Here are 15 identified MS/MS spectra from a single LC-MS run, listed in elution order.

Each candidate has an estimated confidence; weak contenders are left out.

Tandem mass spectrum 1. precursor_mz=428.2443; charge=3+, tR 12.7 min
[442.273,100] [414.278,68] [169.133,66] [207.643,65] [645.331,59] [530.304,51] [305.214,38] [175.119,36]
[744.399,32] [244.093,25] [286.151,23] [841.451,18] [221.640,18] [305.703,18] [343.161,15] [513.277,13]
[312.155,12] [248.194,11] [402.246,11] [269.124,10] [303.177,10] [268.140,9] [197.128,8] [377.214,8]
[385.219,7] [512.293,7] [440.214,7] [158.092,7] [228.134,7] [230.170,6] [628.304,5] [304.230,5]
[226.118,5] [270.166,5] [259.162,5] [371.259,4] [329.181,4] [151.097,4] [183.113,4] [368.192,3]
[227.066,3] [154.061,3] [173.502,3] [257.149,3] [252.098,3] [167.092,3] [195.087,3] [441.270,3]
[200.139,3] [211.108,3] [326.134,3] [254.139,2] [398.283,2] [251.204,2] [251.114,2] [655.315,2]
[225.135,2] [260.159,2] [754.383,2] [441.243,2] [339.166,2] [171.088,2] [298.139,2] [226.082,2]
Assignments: y1-NH3 = 158.092, int(PV-CO) = 169.133, y1 = 175.119, int(PV) = 197.128, int(QV-CO) = 200.139, b1++ = 221.640, int(QV) = 228.134, int(DQ) = 244.093, b2++ = 270.166, y2-NH3 = 286.151, y2 = 303.177, whole tag = 305.214, int(PVD) = 312.155, int(VDQ) = 343.161, b4++ = 377.214, y3-NH3 = 385.219, y3 = 402.246, a1 = 414.278, int(PVDQ) = 440.214, b5++ = 441.243, b1 = 442.273, y4-H2O = 512.293, y4-NH3 = 513.277, y4 = 530.304, y5-NH3 = 628.304, y5 = 645.331, y6 = 744.399, y7 = 841.451
Suggested sequence: [TMTpro]-HPVDQVQR (almost certain, 99%)
Formula: C49[13C]7H92N16[15N]2O16
Precursor error: -0.3 ppm
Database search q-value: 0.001
Protein match: Haptoglobin (Hp, P06866)
Order taken from the database: none

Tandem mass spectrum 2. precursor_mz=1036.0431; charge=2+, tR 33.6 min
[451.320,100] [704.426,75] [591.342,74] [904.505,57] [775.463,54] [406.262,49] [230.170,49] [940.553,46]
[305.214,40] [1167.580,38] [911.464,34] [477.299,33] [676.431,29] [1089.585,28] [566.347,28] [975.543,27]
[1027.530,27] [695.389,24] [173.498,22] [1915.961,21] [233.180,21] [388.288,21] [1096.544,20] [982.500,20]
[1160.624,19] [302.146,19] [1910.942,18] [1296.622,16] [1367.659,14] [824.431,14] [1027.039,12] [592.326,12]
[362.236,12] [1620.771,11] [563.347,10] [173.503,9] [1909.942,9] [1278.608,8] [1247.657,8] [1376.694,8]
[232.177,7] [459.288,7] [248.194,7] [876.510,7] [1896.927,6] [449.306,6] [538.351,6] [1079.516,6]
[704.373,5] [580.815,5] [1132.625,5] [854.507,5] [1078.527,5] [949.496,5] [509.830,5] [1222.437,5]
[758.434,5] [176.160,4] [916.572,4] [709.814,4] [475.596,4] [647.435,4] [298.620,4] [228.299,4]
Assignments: whole tag = 305.214, b1 = 406.262, a2 = 449.306, y1 = 451.320, b2-H2O = 459.288, b2 = 477.299, a3 = 563.347, y2 = 566.347, b3 = 591.342, a4 = 676.431, y3 = 695.389, b4 = 704.426, b5-NH3 = 758.434, b5 = 775.463, y4 = 824.431, a6 = 876.510, b6 = 904.505, y5 = 911.464, b7 = 975.543, y6 = 982.500, prec-H2O++ = 1027.039, prec-NH3++ = 1027.530, y7-H2O = 1078.527, y7-NH3 = 1079.516, b8 = 1089.585, y7 = 1096.544, a9 = 1132.625, b9 = 1160.624, y8 = 1167.580, b10 = 1247.657, y9-H2O = 1278.608, y9 = 1296.622, y10 = 1367.659, b11 = 1376.694, b13 = 1620.771
Suggested sequence: [TMTpro]-TANLAEANASEEDK[TMTpro] (almost certain, 99%)
Formula: C74[13C]14H145N19[15N]4O33
Precursor error: -0.5 ppm
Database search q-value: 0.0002
Protein match: RB binding protein 6, ubiquitin ligase (Rbbp6, A0ABK0LEQ4)
Order taken from the database: none

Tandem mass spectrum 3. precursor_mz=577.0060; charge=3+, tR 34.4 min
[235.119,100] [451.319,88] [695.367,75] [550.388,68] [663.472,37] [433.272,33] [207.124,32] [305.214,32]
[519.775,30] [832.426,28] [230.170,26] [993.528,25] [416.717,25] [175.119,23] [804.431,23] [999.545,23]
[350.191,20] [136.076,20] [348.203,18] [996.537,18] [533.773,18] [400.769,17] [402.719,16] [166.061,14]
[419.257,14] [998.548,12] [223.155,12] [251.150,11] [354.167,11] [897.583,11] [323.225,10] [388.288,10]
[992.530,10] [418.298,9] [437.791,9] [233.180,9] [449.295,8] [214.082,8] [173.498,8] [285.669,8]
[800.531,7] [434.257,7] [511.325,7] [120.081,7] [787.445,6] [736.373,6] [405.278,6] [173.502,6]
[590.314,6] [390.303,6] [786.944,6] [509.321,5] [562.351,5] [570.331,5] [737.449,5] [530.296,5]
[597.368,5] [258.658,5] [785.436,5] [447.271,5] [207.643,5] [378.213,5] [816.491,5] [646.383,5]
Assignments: immonium F = 120.081, whole tag = 305.214, int(PHI) = 348.203, y4++ = 400.769, a1 = 405.278, b4++ = 416.717, b1 = 433.272, int(PHIV) = 447.271, y5++ = 449.295, y1 = 451.319, b6++ = 533.773, y2 = 550.388, b7++ = 590.314, y3 = 663.472, b3 = 695.367, y4 = 800.531, a4 = 804.431, b4 = 832.426, y5 = 897.583
Suggested sequence: [TMTpro]-QFDHPHIVK[TMTpro] (almost certain, 99%)
Formula: C68[13C]14H127N17[15N]4O19
Precursor error: -0.4 ppm
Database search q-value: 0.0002
Order taken from the database: F2-D3

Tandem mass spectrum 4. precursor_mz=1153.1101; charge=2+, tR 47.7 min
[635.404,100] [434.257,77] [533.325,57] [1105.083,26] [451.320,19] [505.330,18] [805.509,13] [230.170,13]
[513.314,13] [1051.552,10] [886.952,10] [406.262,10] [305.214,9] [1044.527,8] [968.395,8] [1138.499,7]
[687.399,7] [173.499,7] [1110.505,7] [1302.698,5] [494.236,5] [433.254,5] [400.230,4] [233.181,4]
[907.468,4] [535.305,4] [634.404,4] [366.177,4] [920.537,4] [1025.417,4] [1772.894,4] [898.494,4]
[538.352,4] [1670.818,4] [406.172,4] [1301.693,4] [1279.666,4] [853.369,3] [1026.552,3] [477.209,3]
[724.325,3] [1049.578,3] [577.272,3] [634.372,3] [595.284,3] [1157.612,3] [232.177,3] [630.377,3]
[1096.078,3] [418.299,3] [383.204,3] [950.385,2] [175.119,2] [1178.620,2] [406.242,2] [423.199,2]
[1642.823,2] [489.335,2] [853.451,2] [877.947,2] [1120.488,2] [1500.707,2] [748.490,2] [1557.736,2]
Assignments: whole tag = 305.214, int(PGPN) = 366.177, a1 = 406.262, int(PGPNG) = 423.199, b1 = 434.257, y1 = 451.320, int(PGPNGA) = 494.236, a2 = 505.330, b2 = 533.325, y2 = 538.352, b3 = 630.377, y3 = 635.404, b4 = 687.399, y4 = 748.490, y5 = 805.509, y15-H2O++ = 877.947, y15++ = 886.952, b6 = 898.494, y6 = 920.537, b8 = 1026.552, y7 = 1049.578, y8 = 1178.620, y9 = 1279.666, b12 = 1500.707, b13 = 1557.736, a14 = 1642.823, b14 = 1670.818, y15 = 1772.894
Suggested sequence: [TMTpro]-EVPGPNGATEEDGIPSK[TMTpro] (almost certain, 99%)
Formula: C87[13C]14H163N21[15N]4O35
Precursor error: -1.6 ppm
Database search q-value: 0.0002
Protein match: Choline-phosphate cytidylyltransferase A (Pcyt1a, P19836)
Order taken from the database: P5-N6, G7-A8

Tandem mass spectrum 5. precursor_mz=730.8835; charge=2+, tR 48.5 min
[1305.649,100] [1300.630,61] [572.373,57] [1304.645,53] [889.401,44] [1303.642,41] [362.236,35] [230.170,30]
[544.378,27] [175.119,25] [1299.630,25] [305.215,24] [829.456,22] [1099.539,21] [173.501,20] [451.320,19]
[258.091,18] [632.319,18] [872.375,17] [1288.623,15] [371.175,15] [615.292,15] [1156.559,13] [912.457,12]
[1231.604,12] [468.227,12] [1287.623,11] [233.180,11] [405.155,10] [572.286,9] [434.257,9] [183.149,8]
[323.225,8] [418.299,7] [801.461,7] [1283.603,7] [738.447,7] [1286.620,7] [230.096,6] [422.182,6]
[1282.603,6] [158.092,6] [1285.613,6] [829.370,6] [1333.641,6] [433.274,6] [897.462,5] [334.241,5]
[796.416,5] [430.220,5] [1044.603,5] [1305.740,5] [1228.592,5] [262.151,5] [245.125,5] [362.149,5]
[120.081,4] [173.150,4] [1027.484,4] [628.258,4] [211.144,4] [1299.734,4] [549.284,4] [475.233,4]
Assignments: y1-NH3 = 158.092, y1 = 175.119, y2-NH3 = 245.125, y2 = 262.151, whole tag = 305.215, a1 = 334.241, b1 = 362.236, int(LPC[Carbamidomethyl]) = 371.175, y3-NH3 = 405.155, y3 = 422.182, int(PLPC[Carbamidomethyl]) = 468.227, a3 = 544.378, b3 = 572.373, y5-NH3 = 615.292, int(PC[Carbamidomethyl]PLC[Carbamidomethyl]) = 628.258, y5 = 632.319, a5 = 801.461, b5 = 829.456, y7-NH3 = 872.375, y7 = 889.401, y9 = 1099.539
Suggested sequence: [TMTpro]-GPLPC[Carbamidomethyl]PLC[Carbamidomethyl]SR (almost certain, 99%)
Formula: C56[13C]7H106N16[15N]2O17S2
Precursor error: -5.2 ppm
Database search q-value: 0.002
Order taken from the database: P2-L3, P4-C5, P6-L7

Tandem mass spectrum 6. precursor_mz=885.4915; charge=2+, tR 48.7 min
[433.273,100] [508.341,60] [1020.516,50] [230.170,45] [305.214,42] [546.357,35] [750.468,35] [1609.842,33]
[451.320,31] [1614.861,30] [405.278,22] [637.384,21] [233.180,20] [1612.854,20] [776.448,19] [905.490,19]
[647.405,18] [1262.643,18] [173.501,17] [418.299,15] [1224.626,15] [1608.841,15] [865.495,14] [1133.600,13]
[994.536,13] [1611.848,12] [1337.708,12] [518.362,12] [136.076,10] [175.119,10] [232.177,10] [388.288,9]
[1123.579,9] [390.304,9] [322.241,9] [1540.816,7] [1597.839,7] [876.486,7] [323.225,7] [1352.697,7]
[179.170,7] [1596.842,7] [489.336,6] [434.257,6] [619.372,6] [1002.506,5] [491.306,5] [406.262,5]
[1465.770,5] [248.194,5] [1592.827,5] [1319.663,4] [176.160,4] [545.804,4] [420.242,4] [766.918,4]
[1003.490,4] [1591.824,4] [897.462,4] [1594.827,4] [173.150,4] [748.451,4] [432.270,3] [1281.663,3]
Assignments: whole tag = 305.214, a1 = 405.278, b1 = 433.273, y1 = 451.320, y2 = 508.341, a2 = 518.362, b2 = 546.357, y3-H2O = 619.372, y3 = 637.384, b3 = 647.405, a4 = 748.451, y4 = 750.468, b4 = 776.448, y5 = 865.495, prec-H2O++ = 876.486, b5 = 905.490, y6 = 994.536, b6-H2O = 1002.506, b6-NH3 = 1003.490, b6 = 1020.516, y7 = 1123.579, b7 = 1133.600, y8 = 1224.626, b8 = 1262.643, b9 = 1319.663, y9 = 1337.708
Suggested sequence: [TMTpro]-QITEEDLEGK[TMTpro] (almost certain, 99%)
Formula: C64[13C]14H130N14[15N]4O27
Precursor error: -1.1 ppm
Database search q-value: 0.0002
Order taken from the database: none

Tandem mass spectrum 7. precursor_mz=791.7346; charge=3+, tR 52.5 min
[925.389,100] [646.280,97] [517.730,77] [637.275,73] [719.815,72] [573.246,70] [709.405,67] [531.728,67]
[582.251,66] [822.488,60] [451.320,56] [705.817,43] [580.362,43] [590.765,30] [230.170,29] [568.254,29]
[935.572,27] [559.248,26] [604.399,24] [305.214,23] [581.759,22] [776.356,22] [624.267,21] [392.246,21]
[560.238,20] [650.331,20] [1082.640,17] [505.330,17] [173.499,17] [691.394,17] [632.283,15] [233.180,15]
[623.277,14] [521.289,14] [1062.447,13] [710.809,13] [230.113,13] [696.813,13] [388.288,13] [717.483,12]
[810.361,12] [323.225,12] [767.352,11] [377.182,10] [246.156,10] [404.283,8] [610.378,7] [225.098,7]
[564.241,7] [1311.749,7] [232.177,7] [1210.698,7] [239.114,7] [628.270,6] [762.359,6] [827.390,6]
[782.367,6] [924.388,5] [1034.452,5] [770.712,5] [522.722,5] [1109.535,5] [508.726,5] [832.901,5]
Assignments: int(TQ) = 230.113, int(HT) = 239.114, whole tag = 305.214, int(TQF) = 377.182, b1 = 392.246, y1 = 451.320, b2 = 521.289, b6-H2O++ = 522.722, b6++ = 531.728, b7-H2O++ = 573.246, y2 = 580.362, b7++ = 582.251, b8-H2O++ = 637.275, b8++ = 646.280, b3 = 650.331, y3-H2O = 691.394, y3 = 709.405, b9-H2O++ = 710.809, b9++ = 719.815, b10-H2O++ = 767.352, b10++ = 776.356, a4 = 782.367, b4 = 810.361, y4 = 822.488, b11++ = 832.901, b5 = 925.389, y5 = 935.572, a6 = 1034.452, b6 = 1062.447, y6 = 1082.640, y7 = 1210.698, y8 = 1311.749
Suggested sequence: [TMTpro]-SEEC[Carbamidomethyl]DHTQFLIEEK[TMTpro] (almost certain, 99%)
Formula: C90[13C]14H163N21[15N]4O35S
Precursor error: +0.2 ppm
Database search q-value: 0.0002
Protein match: Guanylate cyclase soluble subunit beta-1 (Gucy1b1, P20595)
Order taken from the database: none

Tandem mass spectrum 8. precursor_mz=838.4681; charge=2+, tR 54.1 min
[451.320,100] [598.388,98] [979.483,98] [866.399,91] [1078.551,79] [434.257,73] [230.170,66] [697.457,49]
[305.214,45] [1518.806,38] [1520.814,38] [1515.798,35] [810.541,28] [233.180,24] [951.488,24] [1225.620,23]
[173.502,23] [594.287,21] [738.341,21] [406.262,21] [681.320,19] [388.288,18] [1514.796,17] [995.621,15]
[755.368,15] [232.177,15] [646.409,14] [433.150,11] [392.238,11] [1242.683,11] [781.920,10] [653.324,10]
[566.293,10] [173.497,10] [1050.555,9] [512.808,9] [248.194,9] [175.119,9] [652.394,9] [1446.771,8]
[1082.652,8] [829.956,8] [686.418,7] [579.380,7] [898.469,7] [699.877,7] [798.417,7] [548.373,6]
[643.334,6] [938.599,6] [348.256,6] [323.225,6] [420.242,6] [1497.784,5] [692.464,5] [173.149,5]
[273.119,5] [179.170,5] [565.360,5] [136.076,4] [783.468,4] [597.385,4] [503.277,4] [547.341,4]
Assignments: int(SGQ) = 273.119, whole tag = 305.214, a1 = 406.262, int(C[Carbamidomethyl]SGQ) = 433.150, b1 = 434.257, y1 = 451.320, a2 = 566.293, b2 = 594.287, y2 = 598.388, a3 = 653.324, b3 = 681.320, y3 = 697.457, b4 = 738.341, y4 = 810.541, prec-NH3++ = 829.956, b5 = 866.399, y5 = 938.599, a6 = 951.488, b6 = 979.483, y6 = 995.621, a7 = 1050.555, b7 = 1078.551, y7 = 1082.652, b8 = 1225.620, y8 = 1242.683
Suggested sequence: [TMTpro]-EC[Carbamidomethyl]SGQLVFK[TMTpro] (almost certain, 99%)
Formula: C62[13C]14H124N14[15N]4O21S
Precursor error: -2.6 ppm
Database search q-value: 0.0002
Protein match: Poly [ADP-ribose] polymerase 1 (Parp1, P27008)
Order taken from the database: none

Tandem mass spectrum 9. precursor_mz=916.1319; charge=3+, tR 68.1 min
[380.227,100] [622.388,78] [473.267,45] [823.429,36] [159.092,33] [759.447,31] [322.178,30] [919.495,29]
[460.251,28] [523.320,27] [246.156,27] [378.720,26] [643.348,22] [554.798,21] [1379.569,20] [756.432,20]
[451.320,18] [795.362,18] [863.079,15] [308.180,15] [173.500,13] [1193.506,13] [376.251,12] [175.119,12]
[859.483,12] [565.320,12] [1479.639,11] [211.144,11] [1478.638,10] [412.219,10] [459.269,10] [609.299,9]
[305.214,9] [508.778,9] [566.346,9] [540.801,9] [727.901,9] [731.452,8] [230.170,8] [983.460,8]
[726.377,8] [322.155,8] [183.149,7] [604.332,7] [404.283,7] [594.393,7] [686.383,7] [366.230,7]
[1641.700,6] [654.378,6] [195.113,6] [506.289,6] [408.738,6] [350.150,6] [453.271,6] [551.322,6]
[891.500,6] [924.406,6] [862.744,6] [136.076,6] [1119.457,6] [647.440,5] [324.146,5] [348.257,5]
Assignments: immonium Y = 136.076, whole tag = 305.214, b3++ = 322.178, b4++ = 378.720, y4++ = 412.219, y1 = 451.320, int(PLIE) = 453.271, b5++ = 460.251, b2 = 506.289, b6++ = 508.778, b7++ = 565.320, y2 = 566.346, b3 = 643.348, b9++ = 686.383, y3 = 726.377, b10-H2O++ = 727.901, b4 = 756.432, y4 = 823.429, a5 = 891.500, b5 = 919.495, y5 = 983.460
Suggested sequence: [TMTpro]-NSHLYPLIETQYC[Carbamidomethyl]PC[Carbamidomethyl]DK[TMTpro] (almost certain, 99%)
Formula: C109[13C]14H190N26[15N]4O36S2
Precursor error: -0.5 ppm
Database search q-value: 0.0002
Protein match: Thrombospondin type-1 domain-containing protein 7A (Thsd7a, F1MA97)
Order taken from the database: N1-S2, I8-E9, T10-Y12

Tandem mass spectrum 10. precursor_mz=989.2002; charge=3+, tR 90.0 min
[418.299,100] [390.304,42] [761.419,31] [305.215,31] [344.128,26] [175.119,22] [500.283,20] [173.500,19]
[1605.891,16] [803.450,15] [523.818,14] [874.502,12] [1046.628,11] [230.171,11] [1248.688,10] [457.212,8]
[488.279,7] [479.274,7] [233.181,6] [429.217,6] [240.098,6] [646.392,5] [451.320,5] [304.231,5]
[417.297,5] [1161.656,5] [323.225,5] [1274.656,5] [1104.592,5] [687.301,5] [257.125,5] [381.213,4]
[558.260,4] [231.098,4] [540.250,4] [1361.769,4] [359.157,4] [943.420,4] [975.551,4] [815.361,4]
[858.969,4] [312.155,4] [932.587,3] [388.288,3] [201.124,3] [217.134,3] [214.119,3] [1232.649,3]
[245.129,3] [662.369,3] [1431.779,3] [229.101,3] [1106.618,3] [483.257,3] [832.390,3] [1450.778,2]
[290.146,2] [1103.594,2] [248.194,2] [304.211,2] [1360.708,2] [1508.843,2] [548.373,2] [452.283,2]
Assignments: y1 = 175.119, int(LS) = 201.124, int(PF-CO) = 217.134, int(PM) = 229.101, int(TE) = 231.098, int(PF) = 245.129, int(QQ) = 257.125, y2 = 290.146, whole tag = 305.215, int(PMD) = 344.128, int(TEQ) = 359.157, a1 = 390.304, b1 = 418.299, int(PMDI) = 457.212, y4-NH3 = 483.257, y4 = 500.283, y6++ = 523.818, int(PMDIT) = 558.260, b3 = 646.392, int(PMDITE) = 687.301, b4 = 761.419, y11++ = 803.450, y12-NH3++ = 858.969, b5 = 874.502, y5 = 932.587, b6 = 975.551, y6 = 1046.628, b7 = 1104.592, y7 = 1161.656, b8 = 1232.649, y8 = 1248.688, y19++ = 1274.656, b9 = 1360.708, y9 = 1361.769, y10 = 1508.843, y11 = 1605.891
Suggested sequence: [TMTpro]-IPMDITEQQPFLSDNK[TMTpro]PLDR (almost certain, 99%)
Formula: C119[13C]14H215N29[15N]4O40S
Precursor error: -3.0 ppm
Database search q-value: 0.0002
Protein match: Electrogenic sodium bicarbonate cotransporter 1 (Slc4a4, Q9JI66)
Order taken from the database: P2-M3, P17-L18

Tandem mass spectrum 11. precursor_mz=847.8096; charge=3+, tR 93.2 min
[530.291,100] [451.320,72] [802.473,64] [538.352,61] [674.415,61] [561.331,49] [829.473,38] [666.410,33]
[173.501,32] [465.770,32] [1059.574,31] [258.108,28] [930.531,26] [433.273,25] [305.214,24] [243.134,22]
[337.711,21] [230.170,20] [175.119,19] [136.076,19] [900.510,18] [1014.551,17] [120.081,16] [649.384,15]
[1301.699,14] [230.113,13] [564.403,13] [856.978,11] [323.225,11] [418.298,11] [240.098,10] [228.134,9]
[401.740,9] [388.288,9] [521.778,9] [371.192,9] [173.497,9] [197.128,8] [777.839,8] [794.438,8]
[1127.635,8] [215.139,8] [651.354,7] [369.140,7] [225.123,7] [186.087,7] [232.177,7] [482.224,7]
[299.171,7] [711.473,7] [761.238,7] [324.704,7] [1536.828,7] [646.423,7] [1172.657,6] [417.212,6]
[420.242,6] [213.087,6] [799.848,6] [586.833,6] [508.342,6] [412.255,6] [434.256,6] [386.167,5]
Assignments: immonium Y = 136.076, int(NA) = 186.087, int(EL-CO) = 215.139, int(EL-H2O) = 225.123, int(LN) = 228.134, int(QE-CO) = 230.113, int(QE-H2O) = 240.098, int(EL) = 243.134, int(QE) = 258.108, int(LNA) = 299.171, whole tag = 305.214, y3-H2O++ = 324.704, int(QEL) = 371.192, int(QQE) = 386.167, int(LLNA) = 412.255, b1 = 433.273, y1 = 451.320, y2 = 538.352, b2 = 561.331, a3 = 646.423, y3-NH3 = 649.384, y3 = 666.410, b3 = 674.415, b4 = 802.473, y4 = 829.473, y5 = 900.510, b5 = 930.531, y6 = 1014.551, b6 = 1059.574, y7 = 1127.635, b7 = 1172.657, b8 = 1301.699
Suggested sequence: [TMTpro]-QQLQQELELLNAYQSK[TMTpro] (almost certain, 99%)
Formula: C100[13C]14H187N25[15N]4O35
Precursor error: -1.0 ppm
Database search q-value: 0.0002
Protein match: Serine/threonine-protein kinase TAO2 (Taok2, F1LSD5)
Order taken from the database: none

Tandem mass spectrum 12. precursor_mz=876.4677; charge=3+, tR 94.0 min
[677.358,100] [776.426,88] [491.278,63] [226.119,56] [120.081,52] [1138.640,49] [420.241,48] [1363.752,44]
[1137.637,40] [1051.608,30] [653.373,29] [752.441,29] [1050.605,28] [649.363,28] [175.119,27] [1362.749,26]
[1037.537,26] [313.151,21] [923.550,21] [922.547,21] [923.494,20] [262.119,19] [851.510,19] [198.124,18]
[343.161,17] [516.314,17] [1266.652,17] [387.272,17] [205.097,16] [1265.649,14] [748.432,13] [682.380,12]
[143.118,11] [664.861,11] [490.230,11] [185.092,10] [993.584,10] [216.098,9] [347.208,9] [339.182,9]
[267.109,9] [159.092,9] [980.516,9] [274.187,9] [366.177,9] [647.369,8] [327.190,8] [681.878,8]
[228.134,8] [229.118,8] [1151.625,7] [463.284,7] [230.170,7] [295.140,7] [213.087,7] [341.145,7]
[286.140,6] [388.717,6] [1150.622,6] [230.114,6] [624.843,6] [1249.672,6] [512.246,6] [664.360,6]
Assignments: immonium F = 120.081, immonium W = 159.092, y1 = 175.119, int(DP-CO) = 185.092, int(PQ-CO) = 198.124, int(FG) = 205.097, int(DP) = 213.087, int(QS) = 216.098, int(PQ) = 226.119, int(GGI) = 228.134, int(ID) = 229.118, int(FGG) = 262.119, int(HE) = 267.109, y2 = 274.187, int(GID) = 286.140, int(PQS-H2O) = 295.140, int(PQS) = 313.151, y5++ = 327.190, int(DPQ) = 341.145, int(GGID) = 343.161, int(VHE) = 366.177, y3 = 387.272, b1 = 420.241, a2 = 463.284, b2 = 491.278, int(PQSGAA) = 512.246, y4 = 516.314, y12-NH3++ = 624.843, a3 = 649.363, y5 = 653.373, b3 = 677.358, y13++ = 681.878, y13++ 13C = 682.380, a4 = 748.432, y6 = 752.441, b4 = 776.426, y7 = 851.510, y8 = 922.547, b5 = 923.494, y8 13C = 923.550, b6 = 980.516, y9 = 993.584, b7 = 1037.537, y10 = 1050.605, y10 13C = 1051.608, y11 = 1137.637, y11 13C = 1138.640, b8 = 1150.622, b8 13C = 1151.625, b9 = 1265.649, b9 13C = 1266.652, y13 = 1362.749, y13 13C = 1363.752
Suggested sequence: [TMTpro]-DAWVFGGIDPQSGAAVVHEIVR (almost certain, 99%)
Formula: C113[13C]7H184N30[15N]2O34
Precursor error: -0.6 ppm
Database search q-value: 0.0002
Protein match: Glutamate carboxypeptidase 2 (Folh1, P70627)
Order taken from the database: P10-Q11

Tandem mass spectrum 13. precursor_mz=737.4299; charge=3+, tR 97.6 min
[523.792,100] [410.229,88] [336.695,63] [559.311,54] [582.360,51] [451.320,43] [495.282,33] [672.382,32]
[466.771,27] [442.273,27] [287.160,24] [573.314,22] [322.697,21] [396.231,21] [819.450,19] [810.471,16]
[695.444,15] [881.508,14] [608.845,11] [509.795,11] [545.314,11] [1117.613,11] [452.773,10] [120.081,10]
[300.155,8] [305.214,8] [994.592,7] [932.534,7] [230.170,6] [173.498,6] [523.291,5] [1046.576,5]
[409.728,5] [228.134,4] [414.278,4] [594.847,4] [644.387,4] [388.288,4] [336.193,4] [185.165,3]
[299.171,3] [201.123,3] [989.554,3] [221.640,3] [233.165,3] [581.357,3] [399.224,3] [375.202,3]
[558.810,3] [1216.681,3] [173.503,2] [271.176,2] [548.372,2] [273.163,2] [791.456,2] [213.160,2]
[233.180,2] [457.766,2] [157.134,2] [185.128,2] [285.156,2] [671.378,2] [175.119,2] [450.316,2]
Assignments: immonium F = 120.081, int(LA-CO) = 157.134, int(LA) = 185.128, int(VL-CO) = 185.165, int(VL) = 213.160, b1++ = 221.640, int(LGG) = 228.134, int(GGAV) = 285.156, b2++ = 287.160, int(LGGA) = 299.171, int(LAD) = 300.155, whole tag = 305.214, b3++ = 336.695, int(FLGG) = 375.202, int(VLAD) = 399.224, b4++ = 410.229, a1 = 414.278, b1 = 442.273, y1 = 451.320, b5-H2O++ = 457.766, b5++ = 466.771, b6++ = 495.282, b7++ = 523.792, a2 = 545.314, b8++ = 559.311, b2 = 573.314, y2 = 582.360, b9++ = 608.845, a3 = 644.387, b3 = 672.382, y3 = 695.444, a4 = 791.456, y4 = 810.471, b4 = 819.450, y5 = 881.508, b5 = 932.534, b6 = 989.554, y6 = 994.592, b7 = 1046.576, b8 = 1117.613, b9 = 1216.681
Suggested sequence: [TMTpro]-HMVFLGGAVLADIMK[TMTpro] (almost certain, 99%)
Formula: C89[13C]14H170N20[15N]4O24S2
Precursor error: +3.0 ppm
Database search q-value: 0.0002
Protein match: Actin-related protein 2 (Actr2, Q5M7U6)
Order taken from the database: none

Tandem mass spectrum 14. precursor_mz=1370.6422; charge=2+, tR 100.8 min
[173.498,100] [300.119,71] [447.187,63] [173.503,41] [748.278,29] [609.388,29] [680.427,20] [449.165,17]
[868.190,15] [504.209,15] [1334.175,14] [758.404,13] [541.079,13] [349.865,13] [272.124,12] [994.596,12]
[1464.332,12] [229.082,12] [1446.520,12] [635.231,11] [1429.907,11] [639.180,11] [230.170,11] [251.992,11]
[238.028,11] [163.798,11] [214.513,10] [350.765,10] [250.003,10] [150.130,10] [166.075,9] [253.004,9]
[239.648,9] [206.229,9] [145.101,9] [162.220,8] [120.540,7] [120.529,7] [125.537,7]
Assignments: b2 = 229.082, a3 = 272.124, b3 = 300.119, b4 = 447.187, int(FGDE) = 449.165, b5 = 504.209, y3 = 609.388, y4 = 680.427, b7 = 748.278
Suggested sequence: [Acetyl]-ADAFGDELFSVFEDDSTTAAGTK[TMTpro] (highly likely, 90%)
Formula: C114[13C]7H179N25[15N]2O45
Precursor error: -0.9 ppm
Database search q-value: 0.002
Protein match: Exosome RNA helicase MTR4 (Mtrex, A0A8I5ZXU0)
Order taken from the database: A1-D2, D6-E7, L8-A19, G21-K23

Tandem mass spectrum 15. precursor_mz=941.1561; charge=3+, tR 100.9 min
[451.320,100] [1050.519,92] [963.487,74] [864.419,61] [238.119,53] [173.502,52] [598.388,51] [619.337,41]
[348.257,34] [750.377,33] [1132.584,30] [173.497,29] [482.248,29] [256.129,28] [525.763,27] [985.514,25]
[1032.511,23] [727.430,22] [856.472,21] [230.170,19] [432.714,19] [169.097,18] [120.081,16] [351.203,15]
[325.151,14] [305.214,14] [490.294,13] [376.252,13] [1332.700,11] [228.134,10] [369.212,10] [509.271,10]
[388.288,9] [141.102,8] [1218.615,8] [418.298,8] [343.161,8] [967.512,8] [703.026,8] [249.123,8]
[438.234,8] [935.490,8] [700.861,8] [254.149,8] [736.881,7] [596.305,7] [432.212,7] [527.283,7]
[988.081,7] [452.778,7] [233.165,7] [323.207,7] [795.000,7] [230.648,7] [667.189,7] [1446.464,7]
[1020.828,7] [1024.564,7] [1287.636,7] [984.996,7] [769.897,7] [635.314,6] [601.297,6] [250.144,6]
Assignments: immonium F = 120.081, int(PA-CO) = 141.102, int(PA) = 169.097, int(SPA-H2O) = 238.119, int(SPA) = 256.129, whole tag = 305.214, int(SPAS) = 343.161, a1 = 348.257, int(PASL) = 369.212, b1 = 376.252, y1 = 451.320, b2 = 490.294, int(PASLAS) = 527.283, y2 = 598.388, b3 = 619.337, y3 = 727.430, b4 = 750.377, y4 = 856.472, b5 = 864.419, prec-NH3+++ = 935.490, b6 = 963.487, y5-H2O = 967.512, y5 = 985.514, b7-H2O = 1032.511, b7 = 1050.519, y6 = 1132.584, b9 = 1218.615, b10-H2O = 1287.636, y8 = 1332.700
Suggested sequence: [TMTpro]-ANEMNVSPASLASLFEEEFK[TMTpro] (almost certain, 99%)
Formula: C113[13C]14H199N25[15N]4O40S
Precursor error: -1.3 ppm
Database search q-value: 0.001
Order taken from the database: P8-A9, S10-A12, S13-L14

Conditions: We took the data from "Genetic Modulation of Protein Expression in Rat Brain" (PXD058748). The analysed material came from Rattus norvegicus. Sample conditions: material: whole brain. For digestion, trypsin was used. Instrument: Orbitrap Fusion; fragmentation: HCD.